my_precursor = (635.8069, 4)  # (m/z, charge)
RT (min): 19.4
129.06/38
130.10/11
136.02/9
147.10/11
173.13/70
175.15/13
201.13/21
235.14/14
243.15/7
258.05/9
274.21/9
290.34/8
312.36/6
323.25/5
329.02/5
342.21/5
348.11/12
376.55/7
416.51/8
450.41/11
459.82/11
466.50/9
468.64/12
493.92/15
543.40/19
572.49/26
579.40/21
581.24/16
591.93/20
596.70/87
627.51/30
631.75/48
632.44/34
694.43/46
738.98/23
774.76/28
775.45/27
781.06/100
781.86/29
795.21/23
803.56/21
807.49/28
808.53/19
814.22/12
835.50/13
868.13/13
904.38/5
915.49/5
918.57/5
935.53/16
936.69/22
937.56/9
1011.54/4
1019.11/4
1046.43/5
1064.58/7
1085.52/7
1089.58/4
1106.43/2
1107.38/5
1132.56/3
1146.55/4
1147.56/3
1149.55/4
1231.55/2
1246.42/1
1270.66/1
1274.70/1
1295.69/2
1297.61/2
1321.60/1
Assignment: TVQEREKDASTCQEQLDEFRK, 99%
Formula: C104H170N32O40S
Calculated mass: 2539.1973 Da
Precursor mass error: +0.5 ppm
Cleavages seen: 14 of 20
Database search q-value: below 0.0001
Source protein: Microtubule-actin cross-linking factor 1, isoforms 1/2/3/4 (Macf1, Q9QXZ0)
Location: 4276-4296
Organism: Mus musculus
Measured neutral mass: 2539.198 Da
Order not fixed by the main ion series: T1-V2, E4-K7, A9-S10, F19-R20
Labelled peaks:
mz,ion
147.10,y1 +K
450.41,y3 +FR
579.40,y4 +E
290.34,y4^2+
694.43,y5 +D
807.49,y6 +L
935.53,y7 +Q
1064.58,y8 +E
596.70,y9^2+ +Q
1295.69,y10 +C
466.50,y11^3+ +T
835.50,y14^2+ +DAS
1106.43,y18^2+
781.06,y19^3+ +Q
201.13,b2 +TV
493.92,b8^2+
738.98,b13^2+
803.56,b14^2+ +E
129.06,y1-18
918.57,y7-17
173.13,a2

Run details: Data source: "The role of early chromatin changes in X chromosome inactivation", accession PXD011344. The sample comes from Mus musculus. Sample conditions: strain: TX1072 female embryonic stem cell line or derived clone; material: embryonic stem cell nuclear extract; extract: anti-FLAG immunoprecipitation, on-bead digest. Peptides were produced with trypsin as the protease. These are HCD spectra acquired on Orbitrap Fusion. The fragment scans are low resolution (about ±0.5 m/z).